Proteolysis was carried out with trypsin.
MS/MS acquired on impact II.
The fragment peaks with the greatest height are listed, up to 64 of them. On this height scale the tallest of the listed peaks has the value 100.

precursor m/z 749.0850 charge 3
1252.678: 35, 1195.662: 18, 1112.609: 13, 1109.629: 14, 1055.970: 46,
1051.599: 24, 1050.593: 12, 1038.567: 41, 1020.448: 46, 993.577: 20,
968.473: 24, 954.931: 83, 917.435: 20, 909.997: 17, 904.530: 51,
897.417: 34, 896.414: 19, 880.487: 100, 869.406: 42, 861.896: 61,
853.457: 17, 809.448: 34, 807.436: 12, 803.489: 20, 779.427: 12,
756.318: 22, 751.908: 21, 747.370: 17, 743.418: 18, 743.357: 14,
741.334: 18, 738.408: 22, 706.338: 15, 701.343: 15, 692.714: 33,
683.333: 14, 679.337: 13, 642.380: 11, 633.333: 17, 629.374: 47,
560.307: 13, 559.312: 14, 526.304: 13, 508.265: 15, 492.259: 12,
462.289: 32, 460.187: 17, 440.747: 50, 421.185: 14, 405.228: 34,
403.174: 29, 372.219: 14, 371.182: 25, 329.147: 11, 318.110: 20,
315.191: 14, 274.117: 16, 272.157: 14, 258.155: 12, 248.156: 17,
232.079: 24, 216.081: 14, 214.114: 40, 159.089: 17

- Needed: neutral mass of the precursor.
  2244.233 Da = 3 × (m/z − 1.00728).

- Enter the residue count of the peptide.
  Number of residues: 21.

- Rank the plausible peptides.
  IRPLEEAALGSGFTEVITITK
How sure: near certain

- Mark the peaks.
  248.156 is y2 | 462.289 is y4 | 803.489 is y7 | 904.530 is y8 | 1051.599 is y9 | 526.304 is y9^2 | 1195.662 is y11 | 1252.678 is y12 | 738.408 is b6 | 809.448 is b7 | 405.228 is b7^2 | 880.487 is b8 | 440.747 is b8^2 | 993.577 is b9 | 1050.593 is b10 | 560.307 is b11-H2O^2 | 743.418 is p-NH3^3

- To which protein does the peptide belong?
  Phage particle protein (gp48, A9J7E5), residues 23 to 43.